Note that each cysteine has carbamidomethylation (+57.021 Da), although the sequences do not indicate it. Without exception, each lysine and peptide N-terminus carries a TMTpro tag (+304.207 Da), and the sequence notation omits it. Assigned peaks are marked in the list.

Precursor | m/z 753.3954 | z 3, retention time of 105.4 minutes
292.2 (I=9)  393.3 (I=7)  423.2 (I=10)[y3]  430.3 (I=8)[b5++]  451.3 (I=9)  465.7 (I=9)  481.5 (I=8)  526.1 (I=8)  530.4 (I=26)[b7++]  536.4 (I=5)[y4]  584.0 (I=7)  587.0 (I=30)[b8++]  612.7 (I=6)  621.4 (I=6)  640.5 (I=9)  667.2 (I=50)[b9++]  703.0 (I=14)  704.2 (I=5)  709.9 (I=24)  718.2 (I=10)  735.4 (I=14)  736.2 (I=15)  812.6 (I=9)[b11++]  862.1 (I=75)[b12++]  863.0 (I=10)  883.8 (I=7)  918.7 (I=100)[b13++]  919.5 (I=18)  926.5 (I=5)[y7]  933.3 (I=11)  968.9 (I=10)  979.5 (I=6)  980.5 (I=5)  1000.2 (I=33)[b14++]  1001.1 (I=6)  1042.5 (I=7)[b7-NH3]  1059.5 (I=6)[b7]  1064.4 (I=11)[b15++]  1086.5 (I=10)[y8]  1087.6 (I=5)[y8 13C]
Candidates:
- ESPQLAELCYQVIYQL - 0.90
Modifications: only the fixed ones; Molecular formula: C96[13C]7H161N21[15N]2O31S; Precursor error: +0.8 ppm; Intensity explained: 63%; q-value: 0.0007; Protein: Nuclear pore complex protein Nup205 (NUP205, Q92621); Residues: 1055-1070; Neutral mass: 2257.164 Da; Cleavage: one end was not made by the enzyme; Residues whose order the peaks leave open: E1-L5, A6-E7, Y10-Q11

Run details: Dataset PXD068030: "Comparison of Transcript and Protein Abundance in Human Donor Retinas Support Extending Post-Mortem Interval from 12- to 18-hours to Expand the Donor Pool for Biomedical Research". Material from Homo sapiens was analysed. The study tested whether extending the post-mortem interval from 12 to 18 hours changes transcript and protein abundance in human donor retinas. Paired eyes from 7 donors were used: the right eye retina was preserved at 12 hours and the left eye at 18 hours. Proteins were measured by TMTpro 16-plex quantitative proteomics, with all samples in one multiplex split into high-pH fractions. The sample: material: retina (macular punch inferior to fovea); mixed in multiplex: post-mortem interval 12 h and 18 h, 7 donors; fraction: high pH fraction 25% acetonitrile. Digest: trypsin. The peptide ions were fragmented by CID; the mass spectrometer was Orbitrap Eclipse. MS2 resolution: low (0.5 m/z tolerance).